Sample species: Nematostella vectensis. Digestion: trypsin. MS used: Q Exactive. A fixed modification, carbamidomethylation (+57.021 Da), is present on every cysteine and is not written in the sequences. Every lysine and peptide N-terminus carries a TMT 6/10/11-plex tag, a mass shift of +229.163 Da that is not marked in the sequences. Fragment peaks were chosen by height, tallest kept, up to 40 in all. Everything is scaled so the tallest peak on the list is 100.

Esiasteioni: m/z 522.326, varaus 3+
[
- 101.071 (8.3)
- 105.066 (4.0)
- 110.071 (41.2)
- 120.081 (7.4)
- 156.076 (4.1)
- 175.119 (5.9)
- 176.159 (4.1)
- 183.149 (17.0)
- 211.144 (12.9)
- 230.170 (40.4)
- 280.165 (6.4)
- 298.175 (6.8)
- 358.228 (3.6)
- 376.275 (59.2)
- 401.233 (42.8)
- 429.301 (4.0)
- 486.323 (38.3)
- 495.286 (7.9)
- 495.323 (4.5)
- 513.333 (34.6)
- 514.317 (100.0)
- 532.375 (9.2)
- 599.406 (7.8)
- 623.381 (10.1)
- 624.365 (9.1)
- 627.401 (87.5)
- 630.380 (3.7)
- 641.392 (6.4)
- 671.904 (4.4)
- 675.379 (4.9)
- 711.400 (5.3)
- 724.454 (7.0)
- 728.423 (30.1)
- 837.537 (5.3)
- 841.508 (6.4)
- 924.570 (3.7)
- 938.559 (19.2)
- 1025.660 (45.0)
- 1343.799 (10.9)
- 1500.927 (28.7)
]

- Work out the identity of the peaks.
  - y1 +K, 376.275
- y2 +H, 513.333
- y3 +Q, 641.392
- y4 +S, 728.423
- y5 +L, 841.508
- y6 +P, 938.559
- b2 +GN, 401.233
- b3 +I, 514.317
- b4 +L, 627.401
- b5 +P, 724.454
- b6 +L, 837.537
- b7 +S, 924.570
- y2-H2O, 495.323
- y3-H2O, 623.381
- y3-NH3, 624.365
- y4-NH3, 711.400
- a3, 486.323
- a4, 599.406
- int LP-CO, 183.149
- int LP, 211.144
- int PLS-H2O, 280.165
- int PLS, 298.175
- Q immonium, 101.071
- H immonium, 110.071
- cleaved tag, 230.170

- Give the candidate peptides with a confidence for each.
  GNILPLSQHK - 0.99

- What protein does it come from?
  PUM-HD domain-containing protein (NEMVEDRAFT_v1g99756, A7S0B8), residues 240 to 249.

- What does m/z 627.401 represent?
  The peak at m/z 627.401 belongs to b4, i.e. the first 4 residues (GNIL), charge 1+.

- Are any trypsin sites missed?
  Missed sites: 0.